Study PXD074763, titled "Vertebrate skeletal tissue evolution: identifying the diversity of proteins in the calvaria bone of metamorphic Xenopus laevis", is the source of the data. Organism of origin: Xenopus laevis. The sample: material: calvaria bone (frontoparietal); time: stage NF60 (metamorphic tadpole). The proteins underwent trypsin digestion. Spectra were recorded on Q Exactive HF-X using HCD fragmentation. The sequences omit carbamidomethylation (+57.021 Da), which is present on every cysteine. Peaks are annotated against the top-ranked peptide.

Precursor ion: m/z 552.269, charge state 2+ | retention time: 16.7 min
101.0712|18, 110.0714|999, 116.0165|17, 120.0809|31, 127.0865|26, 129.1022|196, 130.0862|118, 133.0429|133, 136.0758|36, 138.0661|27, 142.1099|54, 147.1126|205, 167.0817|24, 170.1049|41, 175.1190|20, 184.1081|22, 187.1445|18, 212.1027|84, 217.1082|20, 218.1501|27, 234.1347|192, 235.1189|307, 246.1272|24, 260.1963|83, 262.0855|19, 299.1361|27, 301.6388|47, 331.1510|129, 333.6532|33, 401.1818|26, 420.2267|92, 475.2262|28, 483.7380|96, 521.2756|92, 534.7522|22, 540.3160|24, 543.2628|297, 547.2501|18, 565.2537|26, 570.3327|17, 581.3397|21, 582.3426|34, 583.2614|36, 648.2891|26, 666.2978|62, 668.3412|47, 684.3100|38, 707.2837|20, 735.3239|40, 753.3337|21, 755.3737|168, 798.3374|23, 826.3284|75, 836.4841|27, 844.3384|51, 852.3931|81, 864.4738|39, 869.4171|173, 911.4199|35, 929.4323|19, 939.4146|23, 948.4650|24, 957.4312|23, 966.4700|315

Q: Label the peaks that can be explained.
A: 147.11 (y1), 260.20 (y2), 420.23 (y3), 521.28 (y4), 668.34 (y5), 755.37 (y6), 869.42 (y7), 966.47 (y8), 483.74 (y8²⁺), 235.12 (b2), 583.26 (b5), 684.31 (b6), 844.34 (b7), 957.43 (b8), 129.10 (y1-H2O), 130.09 (y1-NH3), 852.39 (y7-NH3), 948.47 (y8-H2O), 475.23 (y8-NH3²⁺), 217.11 (b2-H2O), 331.15 (b3-H2O), 565.25 (b5-H2O), 666.30 (b6-H2O), 333.65 (b6-H2O²⁺), 826.33 (b7-H2O), 939.41 (b8-H2O), 929.43 (a8), 543.26 (precursor-H2O²⁺), 184.11 (int PN-CO), 212.10 (int PN), 262.09 (int TC), 299.14 (int PNS), 547.25 (int PNSFT), 707.28 (int PNSFTC), 110.07 (immonium H), 120.08 (immonium F), 133.04 (immonium C(cam))

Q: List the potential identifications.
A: HPNSFTCLK
Estimated probability: 0.99

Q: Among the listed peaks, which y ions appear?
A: y1, y2, y3, y4, y5, y6, y7 and y8.